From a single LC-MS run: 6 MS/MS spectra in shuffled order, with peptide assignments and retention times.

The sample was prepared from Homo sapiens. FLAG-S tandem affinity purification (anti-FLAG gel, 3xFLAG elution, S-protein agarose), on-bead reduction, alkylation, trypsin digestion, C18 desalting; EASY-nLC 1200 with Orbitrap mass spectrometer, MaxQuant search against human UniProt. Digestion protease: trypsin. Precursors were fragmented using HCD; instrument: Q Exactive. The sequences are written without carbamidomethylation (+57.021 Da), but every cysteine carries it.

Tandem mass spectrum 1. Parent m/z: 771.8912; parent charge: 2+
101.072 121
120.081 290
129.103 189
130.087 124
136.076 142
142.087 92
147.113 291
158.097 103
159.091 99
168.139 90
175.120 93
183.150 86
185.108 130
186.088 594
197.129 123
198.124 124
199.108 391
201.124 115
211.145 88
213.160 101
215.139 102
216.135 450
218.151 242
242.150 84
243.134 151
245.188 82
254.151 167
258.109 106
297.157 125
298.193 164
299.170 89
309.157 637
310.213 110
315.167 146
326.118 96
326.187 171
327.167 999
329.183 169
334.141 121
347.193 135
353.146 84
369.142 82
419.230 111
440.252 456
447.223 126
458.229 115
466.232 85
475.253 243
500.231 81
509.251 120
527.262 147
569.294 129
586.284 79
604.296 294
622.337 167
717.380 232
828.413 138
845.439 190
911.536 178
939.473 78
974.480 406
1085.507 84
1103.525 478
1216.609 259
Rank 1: [+27.9949]-IGQLEEQLEQEAK
Estimated confidence: high, 90%
Could also be: none in contention
Assigned peaks: [(327.167, "b3"), (309.157, "b3-H2O"), (186.088, "int. GQ"), (1103.525, "y9"), (440.252, "b4"), (974.480, "y8"), (199.108, "b2"), (604.296, "y5"), (147.113, "y1"), (1216.609, "y10"), (475.253, "y4"), (218.151, "y2"), (717.380, "y6"), (845.439, "y7"), (129.103, "y1-H2O"), (329.183, "y3-H2O"), (243.134, "int. LE"), (828.413, "y7-NH3"), (347.193, "y3"), (569.294, "b5"), (130.087, "y1-NH3"), (101.072, "immonium Q"), (458.229, "y4-NH3"), (201.124, "y2-NH3"), (258.109, "int. EQ"), (215.139, "int. LE-CO"), (142.087, "b1"), (299.170, "a3"), (1085.507, "y9-H2O"), (242.150, "int. QL"), (586.284, "y5-H2O"), (939.473, "b8")]
tR = 77.6 min

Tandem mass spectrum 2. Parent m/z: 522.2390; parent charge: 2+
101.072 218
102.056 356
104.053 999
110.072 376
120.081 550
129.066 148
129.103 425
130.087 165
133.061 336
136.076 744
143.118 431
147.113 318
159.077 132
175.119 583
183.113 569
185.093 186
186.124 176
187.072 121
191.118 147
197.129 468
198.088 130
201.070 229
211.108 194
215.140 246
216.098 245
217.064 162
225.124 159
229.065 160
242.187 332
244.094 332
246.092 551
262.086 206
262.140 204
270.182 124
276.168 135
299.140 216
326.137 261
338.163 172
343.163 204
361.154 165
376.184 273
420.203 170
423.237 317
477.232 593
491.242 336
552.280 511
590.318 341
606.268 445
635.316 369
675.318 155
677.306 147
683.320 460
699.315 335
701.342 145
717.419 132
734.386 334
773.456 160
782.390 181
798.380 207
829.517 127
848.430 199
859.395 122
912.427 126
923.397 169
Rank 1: MNVM[+15.9949]EFTR
Estimated confidence: high, 85%
Could also be: M[+15.9949]NVMEFTR (very low, 10%)
The fragments leave the site open.
Assigned peaks under the best match: [(104.053, "immonium M"), (175.119, "y1"), (246.092, "b2"), (120.081, "immonium F"), (552.280, "y4"), (635.316, "y5-CH4SO"), (102.056, "immonium E"), (699.315, "y5"), (734.386, "y6-CH4SO"), (423.237, "y3"), (798.380, "y6"), (848.430, "y7-CH4SO"), (361.154, "int. NVM[+15.9949]"), (229.065, "b2-NH3"), (276.168, "y2"), (912.427, "y7")]
tR = 41.0 min

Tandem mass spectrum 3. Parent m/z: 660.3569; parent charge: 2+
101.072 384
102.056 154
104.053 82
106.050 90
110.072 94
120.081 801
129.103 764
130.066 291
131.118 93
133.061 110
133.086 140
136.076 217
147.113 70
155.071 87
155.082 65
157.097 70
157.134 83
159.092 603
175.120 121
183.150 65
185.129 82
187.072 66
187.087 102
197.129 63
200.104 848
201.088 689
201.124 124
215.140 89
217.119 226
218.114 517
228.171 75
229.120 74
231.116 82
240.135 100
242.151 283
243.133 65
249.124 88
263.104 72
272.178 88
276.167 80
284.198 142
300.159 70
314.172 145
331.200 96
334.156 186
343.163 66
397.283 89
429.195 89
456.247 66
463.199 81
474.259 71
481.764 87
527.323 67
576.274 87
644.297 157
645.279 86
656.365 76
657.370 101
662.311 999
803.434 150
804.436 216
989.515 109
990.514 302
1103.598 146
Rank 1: VKDALEFWLQA
Estimated confidence: very high, 99%
Could also be: none in contention
Assigned peaks: [(200.104, "y2-H2O"), (120.081, "immonium F"), (201.088, "y2-NH3"), (159.092, "immonium W"), (218.114, "y2"), (101.072, "immonium Q"), (102.056, "immonium E"), (803.434, "b7"), (314.172, "y3-NH3"), (989.515, "b8"), (331.200, "y3"), (463.199, "int. EFW"), (656.365, "b6"), (228.171, "b2"), (300.159, "int. DAL"), (527.323, "b5")]
tR = 77.3 min

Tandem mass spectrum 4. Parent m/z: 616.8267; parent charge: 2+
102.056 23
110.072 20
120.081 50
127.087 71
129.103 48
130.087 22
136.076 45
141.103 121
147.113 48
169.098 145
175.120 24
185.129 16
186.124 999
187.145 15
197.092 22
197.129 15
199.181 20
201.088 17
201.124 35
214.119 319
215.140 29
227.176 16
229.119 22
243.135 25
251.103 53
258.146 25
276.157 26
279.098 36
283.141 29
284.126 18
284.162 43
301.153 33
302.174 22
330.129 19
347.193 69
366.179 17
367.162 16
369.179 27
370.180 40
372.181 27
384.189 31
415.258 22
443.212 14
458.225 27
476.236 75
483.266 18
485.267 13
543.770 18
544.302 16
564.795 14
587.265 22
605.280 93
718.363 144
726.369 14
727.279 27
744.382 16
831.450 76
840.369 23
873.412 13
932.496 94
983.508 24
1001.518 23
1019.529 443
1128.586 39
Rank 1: NVSTLLEEAEK
Estimated confidence: very high, 99%
Could also be: none in contention
Assigned peaks: [(186.124, "a2"), (1019.529, "y9"), (214.119, "b2"), (718.363, "y6"), (932.496, "y8"), (605.280, "y5"), (831.450, "y7"), (476.236, "y4"), (347.193, "y3"), (147.113, "y1"), (129.103, "y1-H2O"), (284.162, "int. STL-H2O"), (301.153, "b3"), (384.189, "b4-H2O"), (283.141, "b3-H2O"), (215.140, "int. TL"), (372.181, "int. LEE"), (458.225, "y4-H2O"), (276.157, "y2"), (243.135, "int. LE"), (258.146, "y2-H2O"), (102.056, "immonium E"), (1001.518, "y9-H2O"), (415.258, "int. STLL"), (302.174, "int. STL"), (197.092, "b2-NH3"), (587.265, "y5-H2O"), (130.087, "y1-NH3"), (199.181, "int. LL-CO"), (330.129, "int. EEA"), (284.126, "b3-NH3"), (201.088, "int. EA"), (227.176, "int. LL"), (187.145, "int. TL-CO"), (197.129, "int. TL-H2O"), (443.212, "int. LEEA")]
tR = 53.7 min

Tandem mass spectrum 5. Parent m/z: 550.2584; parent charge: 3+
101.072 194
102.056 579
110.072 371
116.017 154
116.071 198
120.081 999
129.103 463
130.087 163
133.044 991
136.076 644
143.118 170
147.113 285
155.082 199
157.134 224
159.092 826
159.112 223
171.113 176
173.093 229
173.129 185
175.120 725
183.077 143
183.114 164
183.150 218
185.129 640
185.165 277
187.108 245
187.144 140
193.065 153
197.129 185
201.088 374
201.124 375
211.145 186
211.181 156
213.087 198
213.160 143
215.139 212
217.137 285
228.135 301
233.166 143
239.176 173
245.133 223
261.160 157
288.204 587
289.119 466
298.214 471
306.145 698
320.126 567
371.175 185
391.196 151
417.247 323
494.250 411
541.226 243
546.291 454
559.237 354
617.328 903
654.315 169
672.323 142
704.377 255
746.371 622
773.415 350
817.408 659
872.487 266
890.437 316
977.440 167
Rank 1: QAETELCAEAEELR
Estimated confidence: very high, 99%
Could also be: none in contention
Assigned peaks: [(133.044, "immonium C(cam)"), (617.328, "y5"), (175.120, "y1"), (817.408, "y7"), (746.371, "y6"), (288.204, "y2"), (102.056, "immonium E"), (546.291, "y4"), (559.237, "b5"), (417.247, "y3"), (541.226, "b5-H2O"), (101.072, "a1"), (654.315, "b6-H2O"), (977.440, "y8"), (183.077, "b2-NH3"), (672.323, "b6")]
tR = 52.3 min

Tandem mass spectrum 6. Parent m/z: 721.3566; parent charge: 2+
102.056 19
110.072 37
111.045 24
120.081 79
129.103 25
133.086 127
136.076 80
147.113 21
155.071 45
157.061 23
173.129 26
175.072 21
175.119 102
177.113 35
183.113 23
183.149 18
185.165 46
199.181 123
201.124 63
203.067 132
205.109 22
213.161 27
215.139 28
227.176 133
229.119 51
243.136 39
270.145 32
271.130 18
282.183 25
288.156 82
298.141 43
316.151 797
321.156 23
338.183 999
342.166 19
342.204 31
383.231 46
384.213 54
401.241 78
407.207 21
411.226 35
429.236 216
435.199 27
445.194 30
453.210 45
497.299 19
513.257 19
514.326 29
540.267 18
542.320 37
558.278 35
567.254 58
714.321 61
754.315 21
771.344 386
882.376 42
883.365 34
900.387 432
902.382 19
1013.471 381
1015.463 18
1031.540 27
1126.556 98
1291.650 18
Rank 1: SDLLLEGFNN[+0.9840]YR
Estimated confidence: very high, 99%
Could also be: none in contention
Assigned peaks: [(338.183, "y2"), (316.151, "b3"), (900.387, "y7"), (771.344, "y6"), (1013.471, "y8"), (429.236, "b4"), (227.176, "int. LL"), (203.067, "b2"), (199.181, "int. LL-CO"), (175.119, "y1"), (1126.556, "y9"), (288.156, "a3"), (136.076, "immonium Y"), (120.081, "immonium F"), (401.241, "a4"), (201.124, "int. DL-CO"), (714.321, "y5"), (567.254, "y4"), (229.119, "int. DL"), (453.210, "y3"), (298.141, "b3-H2O"), (882.376, "y7-H2O"), (243.136, "int. LE"), (542.320, "b5"), (411.226, "b4-H2O"), (883.365, "y7-NH3"), (342.204, "int. DLL"), (514.326, "a5"), (215.139, "int. LE-CO"), (435.199, "y3-H2O"), (321.156, "y2-NH3"), (175.072, "a2"), (754.315, "y6-NH3"), (102.056, "immonium E")]
tR = 69.3 min